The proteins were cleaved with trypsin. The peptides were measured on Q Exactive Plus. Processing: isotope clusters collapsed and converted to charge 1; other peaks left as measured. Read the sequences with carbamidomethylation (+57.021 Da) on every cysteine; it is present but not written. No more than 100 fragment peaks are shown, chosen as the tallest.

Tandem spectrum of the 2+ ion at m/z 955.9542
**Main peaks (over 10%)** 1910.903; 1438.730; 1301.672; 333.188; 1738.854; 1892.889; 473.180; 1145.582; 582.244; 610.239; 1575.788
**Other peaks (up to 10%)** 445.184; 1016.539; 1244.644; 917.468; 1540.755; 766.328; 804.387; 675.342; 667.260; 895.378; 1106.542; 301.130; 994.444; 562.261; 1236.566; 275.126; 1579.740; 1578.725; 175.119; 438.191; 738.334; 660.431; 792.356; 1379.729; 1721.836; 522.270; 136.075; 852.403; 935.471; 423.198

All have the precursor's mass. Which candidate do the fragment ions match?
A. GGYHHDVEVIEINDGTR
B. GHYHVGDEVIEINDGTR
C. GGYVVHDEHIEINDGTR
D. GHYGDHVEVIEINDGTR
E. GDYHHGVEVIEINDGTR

Chosen: E (GDYHHGVEVIEINDGTR). Matched b and y ions by option: 15 for A, 13 for B, 9 for C, 15 for D and 21 for E.

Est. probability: 0.99
Assignments:
m/z 136.075: Y immonium
m/z 175.119: y1
m/z 275.126: internal-HH
m/z 301.130: internal-YH
m/z 333.188: y3
m/z 423.198: internal-HGVE
m/z 438.191: internal-YHH
m/z 445.184: a4
m/z 473.180: b4
m/z 562.261: y5
m/z 582.244: a5
m/z 610.239: b5
m/z 667.260: b6
m/z 675.342: y6
m/z 738.334: a7
m/z 766.328: b7
m/z 804.387: y7
m/z 895.378: b8
m/z 917.468: y8
m/z 994.444: b9
m/z 1016.539: y9
m/z 1145.582: y10
m/z 1236.566: b11
m/z 1244.644: y11
m/z 1301.672: y12
m/z 1438.730: y13
m/z 1575.788: y14
m/z 1578.725: b14
m/z 1579.740: b14 M+1
m/z 1721.836: y15-NH3
m/z 1738.854: y15
m/z 1910.903: precursor